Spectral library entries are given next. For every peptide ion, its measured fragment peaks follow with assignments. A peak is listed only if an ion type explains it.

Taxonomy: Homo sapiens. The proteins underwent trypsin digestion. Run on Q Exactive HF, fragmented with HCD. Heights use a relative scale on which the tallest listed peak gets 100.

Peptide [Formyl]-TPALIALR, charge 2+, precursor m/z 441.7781
70.066,73% <imm(P)>;
74.061,11% <imm(T)>;
86.097,100% <imm(L/I)>;
102.056,27% <a1>;
141.102,10% <internal PA-CO>;
169.098,14% <internal PA>;
175.120,25% <y1>;
199.111,11% <a2>;
209.092,10% <b2-H2O>;
227.104,61% <b2>;
270.146,10% <a3>;
282.183,6% <internal PAL>;
288.205,7% <y2>;
298.139,49% <b3>;
359.241,26% <y3>;
377.256,14% <y7 2+>;
411.226,7% <b4>;
472.326,60% <y4>;
585.412,45% <y5>;
656.449,32% <y6>
Match confidence: fairly confident, 90%

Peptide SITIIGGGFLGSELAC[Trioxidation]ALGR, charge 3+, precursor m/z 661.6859
173.129,29% <a2>;
175.120,23% <y1>;
201.124,22% <b2>;
232.141,100% <y2>;
284.161,18% <b3-H2O>;
302.172,16% <b3>;
345.226,62% <y3>;
397.246,19% <b4-H2O>;
415.260,9% <b4>;
416.263,35% <y4>;
567.260,7% <y5>;
638.291,8% <y6>;
681.400,4% <b8-H2O>;
751.390,4% <y7>;
828.475,4% <b9-H2O>;
846.483,3% <b9>;
1024.489,3% <y10>
Match confidence: fairly confident, 90%